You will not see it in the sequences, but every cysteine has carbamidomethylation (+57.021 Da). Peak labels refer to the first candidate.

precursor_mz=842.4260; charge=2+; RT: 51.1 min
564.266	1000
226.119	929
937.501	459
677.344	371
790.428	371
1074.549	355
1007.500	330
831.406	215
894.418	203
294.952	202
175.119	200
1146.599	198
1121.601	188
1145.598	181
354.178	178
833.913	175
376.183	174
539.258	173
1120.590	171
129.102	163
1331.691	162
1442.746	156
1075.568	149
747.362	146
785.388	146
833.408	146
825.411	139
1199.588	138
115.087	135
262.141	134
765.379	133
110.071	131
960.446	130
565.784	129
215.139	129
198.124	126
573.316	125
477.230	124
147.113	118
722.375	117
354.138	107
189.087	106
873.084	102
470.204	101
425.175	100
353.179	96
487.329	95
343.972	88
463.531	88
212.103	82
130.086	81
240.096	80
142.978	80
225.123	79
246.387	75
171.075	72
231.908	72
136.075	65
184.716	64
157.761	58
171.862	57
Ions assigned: 147.113: y1, 262.141: y2, 376.183: y3, 477.230: y4, 564.266: y5, 677.344: y6, 790.428: y7, 937.501: y8, 1074.549: y9, 1145.598: y10, 226.119: b2, 354.178: b3, 539.258: b5, 747.362: b7, 894.418: b8, 1007.500: b9, 1120.590: b10, 129.102: y1-H2O, 130.086: y1-NH3, 1199.588: y11-NH3, 785.388: y14-NH3++, 198.124: a2, 833.408: p-H2O++, 833.913: p-NH3++, 171.075: internal ST-H2O, 189.087: internal ST, 110.071: H immonium, 1121.601: b10 isotope, 1146.599: y10 isotope
Candidates, best first:
#1 PQQNAAHFLLSTNDK | 99%
Modified residues: none; Calculated mass: 1682.8376 Da; Precursor mass error: -0.1 ppm; Explained intensity: 66%; Bond coverage: 12 of 14; Measured neutral mass: 1682.837 Da

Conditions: The origin of the sample is Homo sapiens. For these spectra the fragmentation method was HCD.